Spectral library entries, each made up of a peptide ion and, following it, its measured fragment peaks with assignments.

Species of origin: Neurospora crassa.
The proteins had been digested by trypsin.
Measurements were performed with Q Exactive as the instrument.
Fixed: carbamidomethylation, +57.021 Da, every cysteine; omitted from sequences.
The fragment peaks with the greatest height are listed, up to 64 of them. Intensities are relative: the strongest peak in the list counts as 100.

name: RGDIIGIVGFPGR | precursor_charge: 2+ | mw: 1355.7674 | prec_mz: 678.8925
110.072 -- 17
112.088 -- 16 immonium R-NH3
115.087 -- 9
120.081 -- 59 immonium F
129.103 -- 22
130.088 -- 8
136.076 -- 36
141.103 -- 11
147.114 -- 14
155.082 -- 18 PG internal
157.109 -- 20 y1-H2O
158.093 -- 15 y1-NH3
159.093 -- 5
169.109 -- 6
172.108 -- 17
173.129 -- 8
175.119 -- 67 y1
177.104 -- 5
197.104 -- 11 b2-NH3
199.181 -- 33 II-CO internal
201.125 -- 9
215.115 -- 12 y2-NH3
227.176 -- 6 II internal
228.136 -- 5
232.142 -- 11 y2
240.147 -- 5
257.172 -- 10
269.162 -- 9
270.110 -- 10
272.177 -- 11
312.132 -- 27 b3-NH3
312.168 -- 73 y3-NH3
329.158 -- 84 b3
329.195 -- 29 y3
425.215 -- 8 b4-NH3
476.266 -- 5 y4
508.285 -- 10
533.286 -- 14 y5
602.362 -- 9
612.349 -- 15 b6
632.354 -- 13 y6
670.380 -- 100 precursor-NH3²⁺
697.441 -- 9 a7
708.409 -- 9 b7-NH3
715.445 -- 10
725.430 -- 15 b7
796.502 -- 6
802.460 -- 38 y8
844.486 -- 5
864.494 -- 13 b9-NH3
881.520 -- 34 b9
915.545 -- 26 y9
931.523 -- 12
983.571 -- 11
1000.594 -- 52
1018.547 -- 14
1028.613 -- 81 y10
1132.599 -- 23
1143.644 -- 12 y11
1182.662 -- 11 b12
1183.652 -- 12 y12-NH3
1200.685 -- 27 y12
1201.673 -- 9
1297.711 -- 10
Estimated confidence: 99%

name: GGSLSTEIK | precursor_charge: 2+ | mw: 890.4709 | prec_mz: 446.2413
101.071 -- 7
102.056 -- 8 immonium E
104.053 -- 5
110.072 -- 36
115.051 -- 22 b2
116.071 -- 5
120.081 -- 16
123.118 -- 6
126.092 -- 6
129.103 -- 100 y1-H2O
129.112 -- 6
130.087 -- 30 y1-NH3
136.076 -- 23
143.118 -- 6
147.113 -- 58 y1
155.118 -- 16
156.077 -- 7
157.061 -- 13
158.093 -- 8
159.078 -- 6
167.082 -- 12
173.129 -- 37
174.088 -- 8 a3
175.120 -- 90
183.113 -- 6
184.073 -- 7 b3-H2O
187.144 -- 6
189.088 -- 6
199.181 -- 44
201.088 -- 7
201.125 -- 7
202.083 -- 37 b3
202.108 -- 36
209.141 -- 7
227.176 -- 6
231.097 -- 6
232.141 -- 16
235.120 -- 6
244.166 -- 6
245.169 -- 13
260.197 -- 42 y2
269.161 -- 27
284.088 -- 15
300.119 -- 18 STE-H2O internal
318.131 -- 29 STE internal
324.186 -- 5
324.680 -- 8
331.209 -- 18
358.183 -- 8
428.253 -- 7
450.283 -- 6
460.738 -- 14
490.287 -- 18 y4
494.274 -- 14
511.263 -- 7
532.300 -- 6
537.315 -- 39
577.320 -- 64 y5
603.334 -- 7
647.358 -- 5
648.349 -- 18
665.374 -- 49
690.407 -- 13 y6
778.448 -- 14
Estimated confidence: 99%

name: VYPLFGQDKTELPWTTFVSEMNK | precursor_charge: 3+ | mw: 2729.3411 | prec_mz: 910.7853
101.072 -- 11 immonium Q
104.053 -- 9 immonium M
110.072 -- 13
116.071 -- 8
120.081 -- 47 immonium F
125.072 -- 14
129.103 -- 41 y1-H2O
130.066 -- 17
130.087 -- 9 y1-NH3
136.076 -- 100 immonium Y
147.113 -- 14 y1
159.092 -- 52 immonium W
171.114 -- 8
175.120 -- 19
183.114 -- 8
183.150 -- 60 PL-CO internal
184.074 -- 92
199.108 -- 10
200.140 -- 14
211.145 -- 51 PL internal
217.082 -- 8 SE internal
219.080 -- 9
226.120 -- 12
228.135 -- 19
235.145 -- 60 a2
244.129 -- 12 y2-NH3
256.146 -- 24 PW-CO internal
261.157 -- 24 y2
263.140 -- 18 b2
284.141 -- 32 PW internal
340.202 -- 8
358.214 -- 12 PLF internal
367.176 -- 8 PWT-H2O internal
385.187 -- 12 PWT internal
392.197 -- 18 y3
470.337 -- 16
521.235 -- 9 y4
588.298 -- 8
608.272 -- 37 y5
658.322 -- 15 PLFGQD internal
659.307 -- 8
675.349 -- 10
684.853 -- 16
707.342 -- 26 y6
786.418 -- 9
854.406 -- 21 y7
902.460 -- 9
904.468 -- 9
907.586 -- 9
919.453 -- 10
924.504 -- 8
955.461 -- 21 y8
956.450 -- 8
1016.516 -- 17
1017.498 -- 8
1056.505 -- 30 y9
1129.591 -- 24
1130.579 -- 11
1147.588 -- 12
1164.592 -- 12
1235.621 -- 9
1278.657 -- 8
1339.638 -- 18 y11
1366.645 -- 8
Estimated confidence: 99%

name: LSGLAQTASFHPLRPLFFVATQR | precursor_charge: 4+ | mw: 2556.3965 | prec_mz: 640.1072
101.072 -- 10 immonium Q
110.072 -- 58 immonium H
116.017 -- 8
120.081 -- 100 immonium F
129.103 -- 8
133.043 -- 36
136.076 -- 11
143.118 -- 24
166.087 -- 39
171.113 -- 21
173.129 -- 23 a2
175.120 -- 19 y1
183.113 -- 12 b2-H2O
183.150 -- 9
200.104 -- 18
200.140 -- 13
201.124 -- 16 b2
221.129 -- 10
228.134 -- 10
240.135 -- 28 b3-H2O
244.166 -- 16
249.123 -- 13
253.167 -- 8
258.145 -- 29 b3
283.141 -- 18
308.106 -- 10
309.092 -- 9
326.118 -- 24
329.183 -- 8 SGLA internal
343.234 -- 12
363.168 -- 16
396.225 -- 10
569.805 -- 27
570.307 -- 27
574.798 -- 13
575.298 -- 14
583.804 -- 52
619.343 -- 16
619.840 -- 17
633.336 -- 46
633.838 -- 59
682.871 -- 41
683.373 -- 46
700.382 -- 12
722.927 -- 66 y12²⁺
739.409 -- 8
739.917 -- 13
791.455 -- 23 y13²⁺
864.984 -- 11 y14²⁺
865.490 -- 15 y14²⁺ isotope
908.509 -- 31 y15²⁺
942.495 -- 14
944.026 -- 27 y16²⁺
944.527 -- 35 y16²⁺ isotope
986.036 -- 8 y17-NH3²⁺
994.550 -- 48 y17²⁺
1011.517 -- 8
1029.538 -- 20
1050.051 -- 8 y18-NH3²⁺
1058.585 -- 16 y18²⁺
1078.604 -- 18 y9
1094.080 -- 9
1094.602 -- 14
1427.794 -- 8
Estimated confidence: 99%

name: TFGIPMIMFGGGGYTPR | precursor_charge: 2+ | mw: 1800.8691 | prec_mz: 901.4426
101.072 -- 10
104.053 -- 7 immonium M
110.072 -- 17
115.087 -- 5
120.081 -- 32 immonium F
129.103 -- 19
130.087 -- 6
136.076 -- 39 immonium Y
143.118 -- 16 GI-CO internal
147.113 -- 9
153.103 -- 14
155.082 -- 6
159.092 -- 9
171.113 -- 6 GI internal
175.119 -- 13 y1
183.150 -- 8 IP-CO internal
184.074 -- 21
185.165 -- 8
187.072 -- 5
197.128 -- 6
199.109 -- 5 TP internal
201.106 -- 20 PM-CO internal
201.124 -- 8
211.145 -- 10 IP internal
212.104 -- 5
213.161 -- 13
217.135 -- 19
221.129 -- 65 a2
226.119 -- 5
229.101 -- 41 PM internal
233.128 -- 5
233.166 -- 5
242.150 -- 5
245.130 -- 16 MI internal
249.124 -- 65 b2
255.145 -- 6 y2-NH3
261.122 -- 6
261.160 -- 4
266.161 -- 5
272.174 -- 9 y2
284.172 -- 9
288.135 -- 5 b3-H2O
292.130 -- 6
299.175 -- 5
302.099 -- 11
306.146 -- 100 b3
342.185 -- 23 IPM internal
391.236 -- 16
473.226 -- 5 PMIM internal
643.354 -- 4
650.327 -- 4 y6
707.348 -- 7 y7
718.383 -- 5
730.400 -- 6
764.371 -- 27 y8
814.395 -- 5
911.439 -- 33 y9
1042.480 -- 30 y10
1155.558 -- 15 y11
1217.680 -- 5
1286.589 -- 5
1339.637 -- 5
1340.615 -- 5
1383.661 -- 51 y13
Estimated confidence: 99%